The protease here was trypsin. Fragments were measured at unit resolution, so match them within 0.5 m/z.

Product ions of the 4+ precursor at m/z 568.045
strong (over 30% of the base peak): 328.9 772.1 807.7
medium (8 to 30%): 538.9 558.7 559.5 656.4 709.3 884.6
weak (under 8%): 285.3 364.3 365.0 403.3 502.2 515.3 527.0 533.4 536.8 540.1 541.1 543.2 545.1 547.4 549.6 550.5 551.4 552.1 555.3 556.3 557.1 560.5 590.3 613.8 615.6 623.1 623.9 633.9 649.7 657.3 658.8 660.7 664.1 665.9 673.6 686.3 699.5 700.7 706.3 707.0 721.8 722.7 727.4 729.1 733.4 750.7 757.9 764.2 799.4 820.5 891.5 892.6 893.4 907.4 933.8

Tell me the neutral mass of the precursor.
The expression (m/z − 1.00728) × 4 evaluates to 2268.151 Da.

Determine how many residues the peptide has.
21 residues.

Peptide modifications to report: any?
No, none to report.

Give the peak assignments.
y6++ (328.9); y7++ (364.3); y3+ (403.3); b15+++ (538.9); b10++ (545.1); y15+++ (547.4); y6+ (656.4); y6+ iso1 (657.3); b12++ (665.9); y7-H2O+ (709.3); b13++ (722.7); b14++ (772.1); b15++ (807.7); b17++ or y16++ (884.6)

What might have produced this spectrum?
#1 GDIDTQHSHPLEIVAPGVIDR	firm